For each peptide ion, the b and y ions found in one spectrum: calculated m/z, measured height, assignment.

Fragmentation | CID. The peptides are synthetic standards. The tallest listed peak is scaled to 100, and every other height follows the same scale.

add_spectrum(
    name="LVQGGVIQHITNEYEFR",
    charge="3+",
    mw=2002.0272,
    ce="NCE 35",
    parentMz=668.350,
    Mz=np.array([213.160, 226.119, 307.650, 322.187, 341.218, 372.172, 398.240, 429.193, 451.230, 455.261, 466.769, 479.717, 523.311, 536.259, 554.330, 573.835, 604.788, 614.293, 630.857, 695.378, 725.360, 743.336, 774.894, 776.910, 795.472, 803.405, 831.915, 841.431, 857.379, 895.945, 932.531, 945.479, 958.427, 1045.615, 1071.510, 1146.663, 1208.569, 1336.628, 1389.749, 1449.712]),
    abundance=np.array([5, 1, 1, 2, 6, 1, 1, 1, 2, 1, 1, 4, 2, 1, 3, 2, 3, 5, 8, 2, 15, 2, 5, 1, 1, 14, 81, 2, 14, 100, 1, 4, 7, 1, 1, 1, 1, 1, 1, 1]),
    ion=["b2", "y3^2", "y4^2", "y2", "b3", "y5^2", "b4", "y6^2", "y3", "b5", "b9^2", "y7^2", "b10^2", "y8^2", "b6", "b11^2", "y9^2", "y4", "b12^2", "b13^2", "y11^2", "y5", "y12^2", "b14^2", "b8", "y13^2", "y14^2", "b15^2", "y6", "y15^2", "b9", "y16^2", "y7", "b10", "y8", "b11", "y9", "y10", "b13", "y11"]
)

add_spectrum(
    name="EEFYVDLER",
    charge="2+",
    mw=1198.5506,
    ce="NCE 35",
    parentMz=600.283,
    Mz=np.array([175.119, 259.092, 266.640, 304.162, 316.174, 397.706, 406.161, 417.246, 471.240, 532.273, 535.761, 569.224, 631.341, 668.293, 783.320, 794.404, 896.404, 941.473, 1025.446, 1070.515]),
    abundance=np.array([1, 5, 1, 9, 1, 2, 3, 13, 17, 100, 1, 3, 68, 4, 1, 26, 1, 15, 1, 1]),
    ion=["y1", "b2", "y4^2", "y2", "y5^2", "y6^2", "b3", "y3", "y7^2", "y4", "y8^2", "b4", "y5", "b5", "b6", "y6", "b7", "y7", "b8", "y8"]
)

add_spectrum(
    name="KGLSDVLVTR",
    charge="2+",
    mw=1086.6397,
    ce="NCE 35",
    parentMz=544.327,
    Mz=np.array([175.119, 186.124, 251.137, 276.167, 294.197, 299.208, 357.213, 375.235, 386.240, 395.227, 406.747, 457.271, 480.280, 488.319, 501.267, 587.388, 600.335, 702.414, 713.419, 789.446, 812.488, 902.531, 913.535, 959.552]),
    abundance=np.array([9, 3, 1, 8, 2, 8, 7, 9, 8, 2, 3, 9, 8, 30, 34, 59, 7, 49, 7, 42, 13, 24, 10, 100]),
    ion=["y1", "b2", "b5^2", "y2", "y5^2", "b3", "b7^2", "y3", "b4", "y7^2", "b8^2", "b9^2", "y9^2", "y4", "b5", "y5", "b6", "y6", "b7", "y7", "b8", "y8", "b9", "y9"]
)

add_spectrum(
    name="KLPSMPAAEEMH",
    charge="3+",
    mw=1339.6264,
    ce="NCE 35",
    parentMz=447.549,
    Mz=np.array([156.077, 170.123, 242.186, 273.105, 279.159, 287.117, 308.623, 327.686, 339.239, 344.142, 363.204, 392.668, 398.723, 416.160, 426.271, 458.189, 463.244, 501.705, 527.766, 545.202, 550.231, 557.312, 593.286, 606.773, 616.240, 654.364, 687.277, 725.401, 784.329, 796.439, 915.370, 925.481, 1002.402, 1054.524, 1099.455]),
    abundance=np.array([9, 1, 2, 1, 1, 3, 8, 18, 2, 1, 10, 100, 11, 6, 10, 2, 6, 1, 5, 17, 8, 43, 4, 5, 20, 1, 6, 6, 7, 1, 1, 1, 1, 1, 1]),
    ion=["y1", "b3^2", "b2", "y4^2", "b5^2", "y2", "y5^2", "b6^2", "b3", "y6^2", "b7^2", "y7^2", "b8^2", "y3", "b4", "y8^2", "b9^2", "y9^2", "b10^2", "y4", "y10^2", "b5", "b11^2", "y11^2", "y5", "b6", "y6", "b7", "y7", "b8", "y8", "b9", "y9", "b10", "y10"]
)

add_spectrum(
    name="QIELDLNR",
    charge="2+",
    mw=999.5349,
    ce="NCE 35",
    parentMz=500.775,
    Mz=np.array([175.119, 242.150, 259.140, 289.162, 315.682, 371.193, 380.203, 402.246, 436.745, 484.277, 517.273, 599.304, 630.357, 712.388, 759.400, 826.430, 872.484]),
    abundance=np.array([24, 14, 1, 34, 1, 12, 13, 49, 2, 5, 100, 3, 42, 2, 41, 1, 1]),
    ion=["y1", "b2", "y4^2", "y2", "y5^2", "b3", "y6^2", "y3", "y7^2", "b4", "y4", "b5", "y5", "b6", "y6", "b7", "y7"]
)

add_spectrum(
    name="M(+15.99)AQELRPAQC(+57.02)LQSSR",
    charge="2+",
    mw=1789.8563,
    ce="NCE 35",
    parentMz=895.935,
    Mz=np.array([262.151, 347.138, 349.183, 421.713, 457.232, 475.230, 476.181, 477.242, 521.261, 523.756, 589.265, 590.326, 601.807, 658.349, 721.848, 722.870, 745.366, 750.356, 765.364, 786.899, 822.418, 842.419, 878.415, 913.456, 949.452, 1041.515, 1046.505, 1201.545, 1202.606, 1314.629, 1315.690, 1442.688, 1444.733, 1529.720, 1616.752]),
    abundance=np.array([1, 2, 2, 1, 1, 1, 3, 3, 1, 2, 3, 8, 6, 100, 2, 6, 14, 8, 1, 6, 18, 49, 58, 2, 2, 4, 53, 1, 1, 6, 4, 2, 1, 1, 3]),
    ion=["y2", "b3", "y3", "b7^2", "b8^2", "y8^2", "b4", "y4", "b9^2", "y9^2", "b5", "y5", "y10^2", "y11^2", "b12^2", "y12^2", "b6", "y6", "b13^2", "y13^2", "y14^2", "b7", "y7", "b8", "y8", "b9", "y9", "b10", "y10", "b11", "y11", "b12", "y12", "b13", "b14"]
)